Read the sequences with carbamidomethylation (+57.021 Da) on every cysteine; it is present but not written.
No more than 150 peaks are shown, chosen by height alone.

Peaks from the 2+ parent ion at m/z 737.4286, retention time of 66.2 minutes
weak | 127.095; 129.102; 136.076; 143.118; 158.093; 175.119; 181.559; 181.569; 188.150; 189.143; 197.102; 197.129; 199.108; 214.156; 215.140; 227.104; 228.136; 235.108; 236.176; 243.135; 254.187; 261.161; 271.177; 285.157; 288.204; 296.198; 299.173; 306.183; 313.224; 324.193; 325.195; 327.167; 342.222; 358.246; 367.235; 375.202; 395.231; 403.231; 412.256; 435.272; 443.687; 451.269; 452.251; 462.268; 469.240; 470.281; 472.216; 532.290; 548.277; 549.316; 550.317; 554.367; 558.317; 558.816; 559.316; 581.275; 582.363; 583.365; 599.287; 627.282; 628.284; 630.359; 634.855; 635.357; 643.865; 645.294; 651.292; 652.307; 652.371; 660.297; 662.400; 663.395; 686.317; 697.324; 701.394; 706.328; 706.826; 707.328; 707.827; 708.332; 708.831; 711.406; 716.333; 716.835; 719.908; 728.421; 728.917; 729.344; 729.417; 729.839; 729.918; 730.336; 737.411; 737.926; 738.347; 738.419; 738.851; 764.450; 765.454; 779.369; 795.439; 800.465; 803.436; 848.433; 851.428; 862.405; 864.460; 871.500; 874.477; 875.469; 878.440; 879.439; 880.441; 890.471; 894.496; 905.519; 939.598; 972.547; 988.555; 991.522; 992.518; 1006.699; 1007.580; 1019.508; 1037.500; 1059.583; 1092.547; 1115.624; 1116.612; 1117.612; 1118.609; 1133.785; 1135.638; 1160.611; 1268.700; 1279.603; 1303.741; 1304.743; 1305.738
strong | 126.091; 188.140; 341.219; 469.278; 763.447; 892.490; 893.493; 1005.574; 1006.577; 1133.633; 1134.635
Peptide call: K[+42.0106]K[+42.0106]QIETINFLR (90%)
Modified residues: acetylation on K1 and acetylation on K2; Formula: C67H112N18O19; Theoretical neutral mass: 1472.8351 Da; Measured neutral mass: 1472.843 Da
Ions assigned: y1 175.119, y2 288.204, y3 435.272, y4 549.316, y5 662.400, y6 763.447, y7 892.490, y8 1005.574, y9 1133.633, y10 1303.741, y10++ 652.371, b2 341.219, b3 469.278, b4 582.363, b5 711.406, y1-NH3 158.093, y2-NH3 271.177, y4-NH3 532.290, y7-H2O 874.477, y7-NH3 875.469, y8-NH3 988.555, y9-H2O 1115.624, y9-NH3 1116.612, y9-H2O++ 558.317, y10-NH3++ 643.865, b2-NH3 324.193, b3-H2O 451.269, b3-NH3 452.251, a1 143.118, a2 313.224, a4 554.367, parent-H2O++ 728.421, parent-NH3++ 728.917, internal-TI-H2O 197.129, internal-TI 215.140, internal-IN 228.136, internal-IE 243.135, internal-FL 261.161, internal-K[+42.0106]Q 299.173, internal-INF 375.202, internal-K[+42.0106]QI 412.256, imm K(ac)-NH3 126.091, imm K(ac)-NH3 isotope 127.095, b2-NH3 isotope 325.195, b2 isotope 342.222, b3 isotope 470.281, y4 isotope 550.317, y9-H2O++ isotope 558.816, y9-H2O++ 2nd isotope 559.316, b4 isotope 583.365, parent-NH3++ isotope 729.417, parent-NH3++ 2nd isotope 729.918, y6 isotope 764.450, y6 2nd isotope 765.454, y7 isotope 893.493, y7 2nd isotope 894.496, y8 isotope 1006.577, y8 2nd isotope 1007.580, y9-NH3 isotope 1117.612, y9-NH3 2nd isotope 1118.609, y9 isotope 1134.635, y9 2nd isotope 1135.638, y10 isotope 1304.743, y10 2nd isotope 1305.738

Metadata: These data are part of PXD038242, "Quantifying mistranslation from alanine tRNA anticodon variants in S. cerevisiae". The biological material was derived from Saccharomyces cerevisiae. Recorded for this sample: material: cells; medium: medium lacking leucine and uracil. Protease: trypsin. Fragmentation was carried out by HCD, with Orbitrap Eclipse as the instrument.